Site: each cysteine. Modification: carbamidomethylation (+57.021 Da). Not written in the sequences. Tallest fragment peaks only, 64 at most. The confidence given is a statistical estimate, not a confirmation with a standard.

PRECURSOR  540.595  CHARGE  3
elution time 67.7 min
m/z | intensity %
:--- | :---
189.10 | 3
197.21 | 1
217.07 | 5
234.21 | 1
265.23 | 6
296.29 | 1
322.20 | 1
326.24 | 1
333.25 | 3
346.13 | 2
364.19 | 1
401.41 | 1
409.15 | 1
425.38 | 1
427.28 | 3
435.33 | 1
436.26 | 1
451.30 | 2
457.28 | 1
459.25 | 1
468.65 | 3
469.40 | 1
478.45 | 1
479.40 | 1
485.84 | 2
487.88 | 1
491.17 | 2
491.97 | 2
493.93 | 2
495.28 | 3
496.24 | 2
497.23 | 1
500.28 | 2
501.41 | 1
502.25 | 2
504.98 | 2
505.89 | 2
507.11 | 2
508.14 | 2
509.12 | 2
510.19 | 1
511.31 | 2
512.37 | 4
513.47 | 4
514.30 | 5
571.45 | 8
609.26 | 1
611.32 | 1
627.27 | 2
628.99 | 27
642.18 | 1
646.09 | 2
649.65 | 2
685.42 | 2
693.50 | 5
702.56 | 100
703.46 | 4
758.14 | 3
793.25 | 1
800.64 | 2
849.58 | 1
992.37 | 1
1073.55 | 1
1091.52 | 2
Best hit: DTFDGHFDGVPVVSK (high)
Mods: none; Molecular formula: C73H106N18O24; Calculated monoisotopic mass: 1618.7627 Da; Share of listed intensity explained: 63%; Cleavages seen: 6 of 14; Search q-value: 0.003; Observed mass: 1618.763 Da; Peptide ends: one end was not made by the enzyme; Stretches of unproven order: D1-T2, G5-D8, G9-V10, P11-V12, V13-K15
Marked peaks:
a2 189.10
y5^2 265.23
y3 333.25
y5-H2O 511.31
y5-NH3 512.37
y11^2 571.45
y12^2 628.99
y7 685.42
y13-H2O^2 693.50
y13^2 702.56

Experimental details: The peptides result from digestion with trypsin. Mass spectrometer: LTQ Orbitrap Velos. Fragmentation method: CID. Fragment masses are of low resolution, good to about 0.5 m/z.